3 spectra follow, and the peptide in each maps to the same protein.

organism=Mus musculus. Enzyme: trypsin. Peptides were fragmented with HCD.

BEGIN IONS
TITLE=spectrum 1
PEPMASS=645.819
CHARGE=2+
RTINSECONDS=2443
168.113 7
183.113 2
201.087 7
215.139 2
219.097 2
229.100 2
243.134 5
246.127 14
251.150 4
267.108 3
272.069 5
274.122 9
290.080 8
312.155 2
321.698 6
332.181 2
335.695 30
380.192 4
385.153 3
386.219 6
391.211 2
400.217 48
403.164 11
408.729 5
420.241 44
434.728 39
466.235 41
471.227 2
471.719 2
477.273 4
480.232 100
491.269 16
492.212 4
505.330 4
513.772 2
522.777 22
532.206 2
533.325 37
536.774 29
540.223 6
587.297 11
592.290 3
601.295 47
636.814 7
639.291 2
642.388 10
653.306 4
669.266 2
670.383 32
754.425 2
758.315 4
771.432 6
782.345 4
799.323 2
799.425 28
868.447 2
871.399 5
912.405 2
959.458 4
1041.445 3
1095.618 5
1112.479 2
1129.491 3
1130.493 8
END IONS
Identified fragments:
219.097: y2 +EA
332.181: y3 +L
492.212: y4 +C(+57.02)
758.315: y6 +HE
871.399: y7 +L
420.241: b1 +(+304.21)-D
533.325: b2 +L
670.383: b3 +H
799.425: b4 +E
400.217: b4^2
959.458: b5 +C(+57.02)
480.232: b5^2
536.774: b6^2 +L
601.295: b7^2 +E
201.087: y2-18
391.211: b4-18^2
471.227: b5-18^2
592.290: b7-18^2
505.330: a2
642.388: a3
771.432: a4
636.814: prec-18^2
215.139: int(LE-28)
243.134: int(LE)
246.127: int(C(+57.02)L-28)
251.150: int(LH)
267.108: int(HE)
272.069: int(EC(+57.02)-18)
274.122: int(C(+57.02)L)
290.080: int(EC(+57.02))
380.192: int(LHE)
385.153: int(EC(+57.02)L-18)
403.164: int(EC(+57.02)L)
532.206: int(EC(+57.02)LE)
540.223: int(LHEC(+57.02))
Likeliest peptide: (+304.21)-DLHEC(+57.02)LEA (very strong)

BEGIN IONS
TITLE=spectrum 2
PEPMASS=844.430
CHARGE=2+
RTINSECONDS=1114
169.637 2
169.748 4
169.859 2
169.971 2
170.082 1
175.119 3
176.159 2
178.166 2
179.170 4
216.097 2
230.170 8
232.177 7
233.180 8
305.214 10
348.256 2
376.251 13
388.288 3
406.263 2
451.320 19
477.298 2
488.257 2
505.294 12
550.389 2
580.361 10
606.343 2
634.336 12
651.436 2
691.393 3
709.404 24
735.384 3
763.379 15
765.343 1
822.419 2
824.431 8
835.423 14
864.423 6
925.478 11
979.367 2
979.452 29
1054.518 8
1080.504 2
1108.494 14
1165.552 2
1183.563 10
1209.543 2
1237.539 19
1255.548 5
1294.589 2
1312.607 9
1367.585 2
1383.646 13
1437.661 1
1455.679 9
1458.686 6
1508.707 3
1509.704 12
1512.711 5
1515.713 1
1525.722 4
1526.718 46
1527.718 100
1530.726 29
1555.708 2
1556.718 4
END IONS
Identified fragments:
451.320: y1 +K(+304.21)
580.361: y2 +E
709.404: y3 +E
824.431: y4 +D
925.478: y5 +T
1054.518: y6 +E
1183.563: y7 +E
1312.607: y8 +E
376.251: b1 +(+304.21)-A
505.294: b2 +E
634.336: b3 +E
763.379: b4 +E
864.423: b5 +T
979.452: b6 +D
1108.494: b7 +E
1237.539: b8 +E
691.393: y3-18
1165.552: y7-18
1294.589: y8-18
348.256: a1
477.298: a2
606.343: a3
735.384: a4
1080.504: a7
1209.543: a8
835.423: prec-18^2
305.214: tag ion
Likeliest peptide: (+304.21)-AEEETDEEK(+304.21) (very strong)

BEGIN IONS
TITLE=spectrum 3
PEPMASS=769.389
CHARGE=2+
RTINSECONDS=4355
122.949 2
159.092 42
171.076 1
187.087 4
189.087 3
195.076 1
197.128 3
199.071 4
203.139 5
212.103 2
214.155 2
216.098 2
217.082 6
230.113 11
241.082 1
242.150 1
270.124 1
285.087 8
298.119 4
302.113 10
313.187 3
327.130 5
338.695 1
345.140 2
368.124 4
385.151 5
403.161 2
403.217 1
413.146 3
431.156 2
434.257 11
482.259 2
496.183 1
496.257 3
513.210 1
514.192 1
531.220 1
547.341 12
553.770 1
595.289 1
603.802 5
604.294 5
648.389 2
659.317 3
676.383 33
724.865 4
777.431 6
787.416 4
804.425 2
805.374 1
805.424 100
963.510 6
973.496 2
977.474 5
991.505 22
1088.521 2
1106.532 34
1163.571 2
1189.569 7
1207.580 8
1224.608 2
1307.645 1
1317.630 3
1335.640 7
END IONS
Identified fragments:
203.139: y2 +LA
434.257: b1 +(+304.21)-E
547.341: b2 +L
676.383: b3 +E
805.424: b4 +E
991.505: b5 +W
1106.532: b6 +D
1207.580: b7 +T
1335.640: b8 +Q
313.187: y3-18
787.416: b4-18
973.496: b5-18
1088.521: b6-18
1189.569: b7-18
1317.630: b8-18
648.389: a3
777.431: a4
963.510: a5
1307.645: a8
189.087: int(DT-28)
199.071: int(DT-18)
212.103: int(TQ-18)
214.155: int(QL-28)
217.082: int(DT)
230.113: int(TQ)
242.150: int(QL)
302.113: int(WD)
327.130: int(DTQ-18)
345.140: int(DTQ)
385.151: int(WDT-18)
403.161: int(WDT)
413.146: int(EWD-18)
431.156: int(EWD)
531.220: int(WDTQ)
159.092: imm. W
Likeliest peptide: (+304.21)-ELEEWDTQLA (very strong)

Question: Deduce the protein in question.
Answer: Ubiquitin carboxyl-terminal hydrolase 25 (Usp25, P57080).

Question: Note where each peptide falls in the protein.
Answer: AEEETDEEK (282-290), DLHECLEA (332-339), ELEEWDTQLA (700-709).

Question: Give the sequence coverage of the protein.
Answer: 3% coverage, from 27 of 1055 residues.